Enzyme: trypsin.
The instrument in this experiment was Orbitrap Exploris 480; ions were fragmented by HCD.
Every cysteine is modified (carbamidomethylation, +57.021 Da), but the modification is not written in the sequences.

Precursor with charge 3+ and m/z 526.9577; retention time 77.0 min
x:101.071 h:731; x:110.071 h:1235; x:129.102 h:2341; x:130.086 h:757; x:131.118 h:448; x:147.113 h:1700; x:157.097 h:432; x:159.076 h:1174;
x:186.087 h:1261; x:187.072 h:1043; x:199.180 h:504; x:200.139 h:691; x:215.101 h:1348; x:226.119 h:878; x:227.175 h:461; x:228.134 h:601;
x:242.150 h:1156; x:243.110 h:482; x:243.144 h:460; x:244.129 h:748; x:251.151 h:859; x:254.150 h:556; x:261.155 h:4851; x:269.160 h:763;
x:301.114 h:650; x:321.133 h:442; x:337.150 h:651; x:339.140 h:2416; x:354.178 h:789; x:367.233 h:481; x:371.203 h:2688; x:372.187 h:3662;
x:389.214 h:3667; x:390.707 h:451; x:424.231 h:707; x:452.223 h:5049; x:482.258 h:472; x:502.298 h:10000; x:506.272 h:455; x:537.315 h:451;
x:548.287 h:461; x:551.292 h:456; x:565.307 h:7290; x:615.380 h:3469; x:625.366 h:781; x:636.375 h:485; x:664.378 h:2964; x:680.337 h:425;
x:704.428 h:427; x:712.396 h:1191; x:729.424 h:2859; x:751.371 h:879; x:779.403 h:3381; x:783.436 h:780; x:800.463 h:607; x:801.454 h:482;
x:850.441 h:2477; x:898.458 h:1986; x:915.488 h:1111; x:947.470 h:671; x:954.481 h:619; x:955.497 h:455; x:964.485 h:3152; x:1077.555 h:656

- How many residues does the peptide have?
  14 residues in total.

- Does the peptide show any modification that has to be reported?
  No, there is none to report.

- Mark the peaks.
  502.298	y4
565.307	b5
452.223	b4
261.155	y2
389.214	y3
372.187	y3-17
615.380	y5
779.403	b7
964.485	b9
664.378	b6
729.424	y6
371.203	y3-18
850.441	b8
339.140	b3
129.102	y1-18
898.458	y8-17
147.113	y1
215.101	VD internal
186.087	AN internal
110.071	imm(H)
712.396	y6-17
159.076	DA-28 internal
242.150	LQ internal
915.488	y8
187.072	DA internal
251.151	HL internal
783.436	y7-17
130.086	y1-17
244.129	y2-17
101.071	imm(Q)
424.231	a4
200.139	NL-28 internal
1077.555	b10
301.114	DAN internal
800.463	y7
228.134	NL internal
199.180	LL-28 internal
243.110	QN internal
227.175	LL internal
548.287	b5-17
243.144	y2-18
537.315	a5
321.133	b3-18

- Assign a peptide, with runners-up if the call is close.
  SNHLLVDANLLQNK
Probability: 99%
Other possibilities: none

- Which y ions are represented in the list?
  y1, y2, y3, y4, y5, y6, y7 and y8.

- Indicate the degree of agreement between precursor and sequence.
  The calculated m/z comes out at 526.9581, for an error of -0.8 ppm.

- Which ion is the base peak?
  What appears at m/z 502.298 is y4, namely the last 4 residues (LQNK), charge 1+.